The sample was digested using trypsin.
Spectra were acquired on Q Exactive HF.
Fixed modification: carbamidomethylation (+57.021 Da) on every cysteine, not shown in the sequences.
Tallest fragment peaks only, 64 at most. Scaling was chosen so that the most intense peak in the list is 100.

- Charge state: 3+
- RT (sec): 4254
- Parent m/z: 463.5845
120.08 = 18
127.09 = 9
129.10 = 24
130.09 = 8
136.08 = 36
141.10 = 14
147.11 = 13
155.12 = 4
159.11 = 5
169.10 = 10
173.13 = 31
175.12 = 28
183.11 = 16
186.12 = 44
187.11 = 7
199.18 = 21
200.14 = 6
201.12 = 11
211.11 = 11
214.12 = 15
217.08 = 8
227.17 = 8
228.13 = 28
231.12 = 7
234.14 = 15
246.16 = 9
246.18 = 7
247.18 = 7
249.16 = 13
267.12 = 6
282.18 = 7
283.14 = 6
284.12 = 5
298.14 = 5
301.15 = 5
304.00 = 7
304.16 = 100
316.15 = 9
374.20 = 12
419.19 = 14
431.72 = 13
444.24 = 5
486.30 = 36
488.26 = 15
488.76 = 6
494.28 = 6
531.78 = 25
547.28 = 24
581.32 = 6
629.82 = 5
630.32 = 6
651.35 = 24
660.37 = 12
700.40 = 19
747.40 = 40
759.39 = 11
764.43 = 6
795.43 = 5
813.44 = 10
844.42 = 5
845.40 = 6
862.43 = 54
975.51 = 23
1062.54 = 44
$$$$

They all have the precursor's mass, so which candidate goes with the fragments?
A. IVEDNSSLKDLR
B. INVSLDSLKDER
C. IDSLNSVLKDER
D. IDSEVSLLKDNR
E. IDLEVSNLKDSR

Choice B (INVSLDSLKDER). A count of matched b and y ions gives 1 for A, 14 for B, 7 for C, 2 for D and 1 for E.

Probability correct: 99%
Identified fragments: 175.12: y1+, 304.16: y2+, 419.19: y3+, 547.28: y4+, 660.37: y5+, 747.40: y6+, 374.20: y6++, 862.43: y7+, 431.72: y7++, 975.51: y8+, 488.26: y8++, 1062.54: y9+, 531.78: y9++, 228.13: b2+, 844.42: y7-H2O+, 845.40: y7-NH3+, 629.82: y11-NH3++, 211.11: b2-NH3+, 200.14: a2+, 159.11: int. VS-CO, 169.10: int. VS-H2O, 173.13: int. SL-CO, 183.11: int. SL-H2O, 186.12: int. NV-CO, 187.11: int. VS, 201.12: int. SL, 214.12: int. NV, 283.14: int. NVS-H2O, 298.14: int. SLD-H2O, 301.15: int. NVS, 316.15: int. SLD, 444.24: int. DSLK, 630.32: y11-NH3++ iso1